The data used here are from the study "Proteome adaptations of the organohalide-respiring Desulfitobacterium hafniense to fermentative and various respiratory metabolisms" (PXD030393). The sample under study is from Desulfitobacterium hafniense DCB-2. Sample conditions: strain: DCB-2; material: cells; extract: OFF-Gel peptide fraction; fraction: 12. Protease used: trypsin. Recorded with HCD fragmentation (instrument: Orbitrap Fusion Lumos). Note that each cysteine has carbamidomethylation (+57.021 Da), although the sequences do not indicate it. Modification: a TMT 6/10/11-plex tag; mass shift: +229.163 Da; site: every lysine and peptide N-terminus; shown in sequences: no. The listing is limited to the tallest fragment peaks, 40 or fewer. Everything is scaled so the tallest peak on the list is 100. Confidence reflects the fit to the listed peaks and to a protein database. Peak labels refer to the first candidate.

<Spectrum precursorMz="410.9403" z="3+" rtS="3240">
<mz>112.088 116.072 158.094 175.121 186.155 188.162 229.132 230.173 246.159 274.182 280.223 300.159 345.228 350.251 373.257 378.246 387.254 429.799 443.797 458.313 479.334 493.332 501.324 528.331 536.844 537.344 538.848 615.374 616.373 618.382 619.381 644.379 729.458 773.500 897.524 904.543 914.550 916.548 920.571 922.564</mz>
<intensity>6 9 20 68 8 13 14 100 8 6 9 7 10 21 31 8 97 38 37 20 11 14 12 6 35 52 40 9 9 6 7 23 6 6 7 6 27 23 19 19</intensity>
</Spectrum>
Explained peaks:
  175.12 y1 +R
  246.16 y2 +A
  345.23 y3 +V
  458.31 y4 +I
  644.38 y6 +GE
  773.50 b3 +KGE
  387.25 b3++
  443.80 b4++ +I
  493.33 b5++ +V
  158.09 y1-NH3
  229.13 y2-NH3
  378.25 b3-H2O++
  300.16 GEI internal
  112.09 imm. R-NH3
  230.17 cleaved tag
Rank 1: KGEIVAR
ID confidence: high
Close rivals: none
Modifications: only the fixed ones | Chemical formula: C49[13C]8H101N13[15N]2O14 | Calculated mass: 1229.7862 Da | Error: +10.5 ppm | Explained intensity: 51% | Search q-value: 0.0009 | Order not fixed by the main ion series: G2-E3